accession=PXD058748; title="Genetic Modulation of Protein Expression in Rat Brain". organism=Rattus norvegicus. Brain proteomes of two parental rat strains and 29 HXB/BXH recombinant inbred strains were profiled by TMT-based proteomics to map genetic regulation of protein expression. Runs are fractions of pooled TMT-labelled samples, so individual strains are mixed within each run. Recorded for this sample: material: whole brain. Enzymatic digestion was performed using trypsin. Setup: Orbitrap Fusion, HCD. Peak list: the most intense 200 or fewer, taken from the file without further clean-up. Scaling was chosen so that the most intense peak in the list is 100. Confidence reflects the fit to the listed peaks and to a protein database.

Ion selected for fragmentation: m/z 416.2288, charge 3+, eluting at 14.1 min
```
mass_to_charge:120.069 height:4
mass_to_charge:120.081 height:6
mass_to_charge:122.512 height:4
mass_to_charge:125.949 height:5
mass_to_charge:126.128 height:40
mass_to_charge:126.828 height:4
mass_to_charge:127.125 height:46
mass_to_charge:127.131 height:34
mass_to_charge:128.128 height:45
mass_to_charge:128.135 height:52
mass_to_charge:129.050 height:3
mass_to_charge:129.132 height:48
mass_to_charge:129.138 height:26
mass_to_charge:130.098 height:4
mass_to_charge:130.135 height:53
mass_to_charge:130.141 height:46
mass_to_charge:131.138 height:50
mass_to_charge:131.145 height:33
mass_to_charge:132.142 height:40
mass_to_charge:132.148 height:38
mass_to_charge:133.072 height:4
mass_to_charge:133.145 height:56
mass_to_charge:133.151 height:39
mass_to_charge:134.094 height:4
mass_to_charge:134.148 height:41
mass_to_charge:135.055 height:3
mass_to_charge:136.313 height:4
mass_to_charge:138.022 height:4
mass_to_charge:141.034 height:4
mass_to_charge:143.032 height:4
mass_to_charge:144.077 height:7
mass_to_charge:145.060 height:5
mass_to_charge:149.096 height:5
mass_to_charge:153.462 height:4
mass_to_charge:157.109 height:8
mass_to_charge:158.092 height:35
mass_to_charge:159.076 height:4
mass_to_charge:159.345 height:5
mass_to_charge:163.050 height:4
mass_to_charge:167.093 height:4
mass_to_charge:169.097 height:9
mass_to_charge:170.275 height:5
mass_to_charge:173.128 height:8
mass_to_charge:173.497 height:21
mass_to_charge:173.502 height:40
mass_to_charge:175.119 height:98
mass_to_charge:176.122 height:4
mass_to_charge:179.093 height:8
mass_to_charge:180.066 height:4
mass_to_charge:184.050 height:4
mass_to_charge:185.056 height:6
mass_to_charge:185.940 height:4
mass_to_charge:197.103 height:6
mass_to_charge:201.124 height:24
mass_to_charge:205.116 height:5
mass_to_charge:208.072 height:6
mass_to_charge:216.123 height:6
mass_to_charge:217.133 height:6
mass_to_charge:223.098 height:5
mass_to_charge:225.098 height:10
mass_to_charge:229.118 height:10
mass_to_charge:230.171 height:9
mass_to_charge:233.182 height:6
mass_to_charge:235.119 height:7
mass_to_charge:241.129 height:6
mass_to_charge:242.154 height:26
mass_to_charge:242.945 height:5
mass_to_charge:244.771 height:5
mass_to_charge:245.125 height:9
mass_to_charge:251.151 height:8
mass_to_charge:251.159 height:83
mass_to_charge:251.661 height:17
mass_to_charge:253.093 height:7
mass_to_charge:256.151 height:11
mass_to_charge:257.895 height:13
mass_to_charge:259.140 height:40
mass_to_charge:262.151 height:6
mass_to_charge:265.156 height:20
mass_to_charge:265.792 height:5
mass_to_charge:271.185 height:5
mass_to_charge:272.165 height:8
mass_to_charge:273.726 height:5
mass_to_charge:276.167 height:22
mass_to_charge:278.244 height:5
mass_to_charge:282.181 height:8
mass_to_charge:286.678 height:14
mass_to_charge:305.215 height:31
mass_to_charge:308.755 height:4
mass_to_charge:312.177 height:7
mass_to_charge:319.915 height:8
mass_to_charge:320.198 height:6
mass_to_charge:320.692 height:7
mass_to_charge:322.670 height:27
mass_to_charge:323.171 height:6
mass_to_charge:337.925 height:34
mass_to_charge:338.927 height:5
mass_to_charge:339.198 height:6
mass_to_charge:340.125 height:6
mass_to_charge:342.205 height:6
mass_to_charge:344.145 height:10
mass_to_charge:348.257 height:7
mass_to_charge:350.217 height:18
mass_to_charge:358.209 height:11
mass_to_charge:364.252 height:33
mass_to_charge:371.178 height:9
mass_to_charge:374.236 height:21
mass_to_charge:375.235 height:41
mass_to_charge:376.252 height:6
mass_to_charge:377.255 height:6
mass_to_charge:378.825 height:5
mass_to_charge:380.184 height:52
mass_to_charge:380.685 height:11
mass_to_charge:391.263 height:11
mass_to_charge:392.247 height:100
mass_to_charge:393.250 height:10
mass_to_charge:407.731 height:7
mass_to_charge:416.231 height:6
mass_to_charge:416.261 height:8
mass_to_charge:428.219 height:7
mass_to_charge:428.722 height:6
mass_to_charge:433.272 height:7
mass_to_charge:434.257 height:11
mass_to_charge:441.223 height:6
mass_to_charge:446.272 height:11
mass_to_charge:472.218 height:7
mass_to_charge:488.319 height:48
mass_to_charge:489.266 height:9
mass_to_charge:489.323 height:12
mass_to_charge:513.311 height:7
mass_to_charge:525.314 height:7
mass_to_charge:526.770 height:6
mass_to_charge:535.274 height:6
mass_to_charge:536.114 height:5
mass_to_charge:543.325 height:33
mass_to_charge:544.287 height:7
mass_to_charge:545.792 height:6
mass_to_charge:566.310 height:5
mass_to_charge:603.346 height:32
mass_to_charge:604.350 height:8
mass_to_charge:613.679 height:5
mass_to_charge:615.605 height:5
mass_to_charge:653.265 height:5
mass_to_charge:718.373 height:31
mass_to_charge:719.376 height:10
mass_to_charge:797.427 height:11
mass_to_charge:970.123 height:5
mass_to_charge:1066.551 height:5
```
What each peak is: 126.128 tag reporter, 127.125 tag reporter, 127.131 tag reporter, 128.128 tag reporter, 128.135 tag reporter, 129.132 tag reporter, 129.138 tag reporter, 130.135 tag reporter, 130.141 tag reporter, 131.138 tag reporter, 131.145 tag reporter, 132.142 tag reporter, 132.148 tag reporter, 133.145 tag reporter, 133.151 tag reporter, 134.148 tag reporter, 157.109 y1-H2O, 158.092 y1-NH3, 173.128 VT-CO internal, 175.119 y1, 176.122 y1 M+1, 201.124 VT internal, 225.098 HD-CO internal, 229.118 DI internal, 253.093 HD internal, 256.151 b2-H2O++, 259.140 y2-NH3, 265.156 b2++, 276.167 y2, 305.215 intact tag, 322.670 b3++, 323.171 b3++ M+1, 344.145 DDI internal, 358.209 y3-NH3, 364.252 a1, 371.178 b4-H2O++, 375.235 y3, 380.184 b4++, 380.685 b4++ M+1, 392.247 b1, 393.250 b1 M+1, 416.231 prec+++, 428.219 y7++, 428.722 y7++ M+1, 488.319 y4, 489.323 y4 M+1, 603.346 y5, 604.350 y5 M+1, 718.373 y6, 719.376 y6 M+1
Peptide: (tmtpro)-SHDDIVTR (99%)
Mods: a TMTpro tag on the N-terminus | Calculated monoisotopic mass: 1245.6638 Da | Backbone bonds with an ion: 7 of 7 | Protein match: Histone acetyltransferase KAT5 (Kat5, Q99MK2) | Position in protein: 221-228 | Precursor neutral mass: 1245.665 Da | Stretches of unproven order: none